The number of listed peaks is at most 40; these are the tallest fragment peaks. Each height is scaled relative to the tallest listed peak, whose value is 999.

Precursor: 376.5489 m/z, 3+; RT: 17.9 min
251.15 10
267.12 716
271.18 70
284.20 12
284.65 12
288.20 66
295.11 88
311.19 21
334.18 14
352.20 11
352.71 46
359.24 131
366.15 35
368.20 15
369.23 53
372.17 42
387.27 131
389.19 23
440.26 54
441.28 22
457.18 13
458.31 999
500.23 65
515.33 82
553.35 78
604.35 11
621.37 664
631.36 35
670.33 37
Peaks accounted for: 284.20 = int VIA; 359.24 = y3; 372.17 = b3; 441.28 = y4-NH3; 458.31 = y4; 500.23 = b4; 515.33 = y5; 670.33 = b6
Candidate peptides:
1. AHYQLGVIAR (0.95)
Formula: C51H82N16O13 | Calculated mass: 1126.6247 Da | Precursor mass error: +0.1 ppm | Intensity explained: 39% | Bond coverage: 5 of 9 | Source protein: DnaJ domain protein (MXAN_2049, Q1DAP5) | Position in protein: 229-238 | Measured neutral mass: 1126.625 Da | Stretches of unproven order: A1-Y3, I8-R10

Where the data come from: The origin of the sample is Myxococcus xanthus DK 1622. Recorded for this sample: strain: DK1622 background; material: cells. For digestion, trypsin was used. How were the spectra acquired? On Orbitrap Exploris 480, using HCD.